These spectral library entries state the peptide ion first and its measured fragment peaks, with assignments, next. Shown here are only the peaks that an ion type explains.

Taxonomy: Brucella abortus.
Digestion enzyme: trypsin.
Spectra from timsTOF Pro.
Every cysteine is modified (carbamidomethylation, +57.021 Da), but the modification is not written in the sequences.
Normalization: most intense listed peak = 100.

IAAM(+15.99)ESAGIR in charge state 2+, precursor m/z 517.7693
921.444 <94> <y9>
857.452 <29> <y9-CH4SO>
850.412 <100> <y8>
786.411 <51> <y8-CH4SO>
779.359 <26> <y7>
632.345 <42> <y6>
508.769 <23> <precursor-H2O++>
486.271 <19> <y5-NH3>
425.706 <53> <y8++>
416.703 <23> <y8-H2O++>
416.266 <50> <y4>
403.208 <16> <b4>
393.709 <58> <y8-CH4SO++>
277.088 <19> <internal M(+15.99)E>
256.166 <19> <b3>
Certainty: 99%